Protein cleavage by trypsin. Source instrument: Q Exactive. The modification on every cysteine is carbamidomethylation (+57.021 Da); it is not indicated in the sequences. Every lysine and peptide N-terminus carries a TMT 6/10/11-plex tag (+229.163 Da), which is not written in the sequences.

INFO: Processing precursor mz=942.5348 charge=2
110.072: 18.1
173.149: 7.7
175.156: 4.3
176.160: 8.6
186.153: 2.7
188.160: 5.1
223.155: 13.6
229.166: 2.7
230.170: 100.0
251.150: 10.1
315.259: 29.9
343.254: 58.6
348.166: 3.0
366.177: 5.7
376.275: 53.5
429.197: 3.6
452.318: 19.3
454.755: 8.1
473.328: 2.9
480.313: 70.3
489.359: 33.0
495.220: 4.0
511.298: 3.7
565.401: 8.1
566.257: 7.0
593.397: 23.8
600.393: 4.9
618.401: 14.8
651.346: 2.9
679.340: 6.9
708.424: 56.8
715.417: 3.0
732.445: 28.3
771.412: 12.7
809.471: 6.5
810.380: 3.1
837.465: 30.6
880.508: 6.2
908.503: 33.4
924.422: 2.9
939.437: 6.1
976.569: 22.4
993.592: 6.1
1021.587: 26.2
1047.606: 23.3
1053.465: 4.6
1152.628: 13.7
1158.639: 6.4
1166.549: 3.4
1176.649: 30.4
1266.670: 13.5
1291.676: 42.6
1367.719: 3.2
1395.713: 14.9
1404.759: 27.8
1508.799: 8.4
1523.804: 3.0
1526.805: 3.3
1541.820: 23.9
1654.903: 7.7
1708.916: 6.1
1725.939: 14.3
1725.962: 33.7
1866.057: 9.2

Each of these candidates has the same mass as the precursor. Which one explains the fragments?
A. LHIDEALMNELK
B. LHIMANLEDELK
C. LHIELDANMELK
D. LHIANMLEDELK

(A)

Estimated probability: 99%
Peak identities: y1 at 376.275, y2 at 489.359, y3 at 618.401, y4 at 732.445, y6 at 976.569, y7 at 1047.606, y8 at 1176.649, y9 at 1291.676, y10 at 1404.759, y11 at 1541.820, y11^2 at 771.412, b1 at 343.254, b2 at 480.313, b3 at 593.397, b4 at 708.424, b5 at 837.465, b6 at 908.503, b6^2 at 454.755, b7 at 1021.587, b7^2 at 511.298, b8 at 1152.628, b9 at 1266.670, b10 at 1395.713, b11 at 1508.799, y3-18 at 600.393, y4-17 at 715.417, y8-18 at 1158.639, y11-18 at 1523.804, a1 at 315.259, a2 at 452.318, a3 at 565.401, a5 at 809.471, a6 at 880.508, a7 at 993.592, a10 at 1367.719, internal HI-28 at 223.155, internal HI at 251.150, internal HID at 366.177, internal IDEA at 429.197, internal HIDE at 495.220, Imm-H at 110.072, intact tag at 230.170